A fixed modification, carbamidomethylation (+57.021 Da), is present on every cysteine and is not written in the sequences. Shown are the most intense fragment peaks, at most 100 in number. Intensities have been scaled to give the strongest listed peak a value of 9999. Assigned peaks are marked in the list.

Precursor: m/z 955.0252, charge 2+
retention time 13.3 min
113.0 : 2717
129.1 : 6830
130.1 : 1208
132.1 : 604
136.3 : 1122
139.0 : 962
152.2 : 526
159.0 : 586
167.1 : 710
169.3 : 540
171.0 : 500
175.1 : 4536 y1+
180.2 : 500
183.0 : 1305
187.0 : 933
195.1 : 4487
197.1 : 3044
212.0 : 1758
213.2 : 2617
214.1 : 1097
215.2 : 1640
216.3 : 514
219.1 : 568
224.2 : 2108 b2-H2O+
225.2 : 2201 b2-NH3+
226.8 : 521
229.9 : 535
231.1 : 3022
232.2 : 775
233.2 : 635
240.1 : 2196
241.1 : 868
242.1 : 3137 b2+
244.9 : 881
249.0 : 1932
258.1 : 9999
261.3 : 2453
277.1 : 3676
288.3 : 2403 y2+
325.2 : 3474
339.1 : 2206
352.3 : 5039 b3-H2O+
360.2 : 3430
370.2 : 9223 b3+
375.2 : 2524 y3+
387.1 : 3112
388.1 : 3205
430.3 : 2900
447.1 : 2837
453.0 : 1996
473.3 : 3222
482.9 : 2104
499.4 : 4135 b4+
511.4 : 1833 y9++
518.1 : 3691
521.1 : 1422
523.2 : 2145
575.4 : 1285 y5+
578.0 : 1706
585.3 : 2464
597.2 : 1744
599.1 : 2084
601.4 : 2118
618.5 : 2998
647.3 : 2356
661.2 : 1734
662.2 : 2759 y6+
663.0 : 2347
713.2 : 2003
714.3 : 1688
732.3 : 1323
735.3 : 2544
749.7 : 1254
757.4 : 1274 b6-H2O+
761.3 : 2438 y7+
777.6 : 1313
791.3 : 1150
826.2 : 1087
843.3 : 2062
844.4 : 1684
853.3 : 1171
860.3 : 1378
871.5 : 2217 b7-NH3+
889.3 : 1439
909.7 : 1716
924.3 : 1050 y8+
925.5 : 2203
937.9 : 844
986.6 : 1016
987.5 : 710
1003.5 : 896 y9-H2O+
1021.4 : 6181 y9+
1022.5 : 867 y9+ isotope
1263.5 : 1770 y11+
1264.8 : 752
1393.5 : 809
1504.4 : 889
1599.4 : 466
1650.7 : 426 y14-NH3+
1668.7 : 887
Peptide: KLQEFELPYVSVTSLR - 0.99
Mods: none
Precursor mass error: +0.1 ppm
Intensity explained: 28%
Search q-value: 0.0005
Observed mass: 1908.036 Da
Order not fixed by the main ion series: K1-L2, E6-L7, V12-T13

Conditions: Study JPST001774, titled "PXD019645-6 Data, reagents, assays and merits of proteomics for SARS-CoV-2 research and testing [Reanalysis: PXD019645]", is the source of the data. Digested with trypsin. Spectrometer: Orbitrap Fusion Lumos. MS2 resolution: low (0.5 m/z tolerance).